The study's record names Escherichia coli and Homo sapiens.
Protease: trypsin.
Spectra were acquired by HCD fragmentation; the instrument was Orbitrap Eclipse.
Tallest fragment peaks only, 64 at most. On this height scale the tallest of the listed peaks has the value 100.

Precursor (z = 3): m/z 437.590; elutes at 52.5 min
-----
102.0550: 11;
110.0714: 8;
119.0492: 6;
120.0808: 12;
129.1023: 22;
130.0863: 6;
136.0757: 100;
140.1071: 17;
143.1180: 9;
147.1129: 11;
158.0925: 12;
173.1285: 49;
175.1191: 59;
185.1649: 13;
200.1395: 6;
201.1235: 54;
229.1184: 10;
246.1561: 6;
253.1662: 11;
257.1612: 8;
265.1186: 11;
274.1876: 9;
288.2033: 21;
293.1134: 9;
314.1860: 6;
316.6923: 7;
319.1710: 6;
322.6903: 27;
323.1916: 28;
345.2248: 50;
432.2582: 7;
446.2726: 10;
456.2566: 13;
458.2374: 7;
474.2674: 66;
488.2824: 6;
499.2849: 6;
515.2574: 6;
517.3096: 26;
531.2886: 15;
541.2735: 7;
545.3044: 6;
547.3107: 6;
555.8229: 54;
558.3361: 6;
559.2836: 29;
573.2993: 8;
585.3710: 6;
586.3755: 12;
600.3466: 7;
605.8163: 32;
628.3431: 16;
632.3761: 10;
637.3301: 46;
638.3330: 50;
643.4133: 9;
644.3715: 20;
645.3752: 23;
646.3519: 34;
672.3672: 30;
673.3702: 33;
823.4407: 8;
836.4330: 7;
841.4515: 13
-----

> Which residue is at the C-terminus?
Arginine (R)

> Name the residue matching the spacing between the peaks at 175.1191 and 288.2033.
The separation is 113.0842, consistent with leucine or isoleucine (L/I) at residue mass 113.0841.

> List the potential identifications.
1. SLLRPGQAAELR (very strong, 99%)

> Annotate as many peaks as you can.
102.0550 -> immonium E, 158.0925 -> y1-NH3, 173.1285 -> a2, 175.1191 -> y1, 201.1235 -> b2, 288.2033 -> y2, 488.2824 -> y4, 499.2849 -> y9^2, 547.3107 -> y10-NH3^2, 555.8229 -> y10^2, 823.4407 -> y8-H2O, 841.4515 -> y8

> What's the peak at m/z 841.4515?
It is y8 at m/z 841.4515: the last 8 residues (PGQAAELR), charge 1+.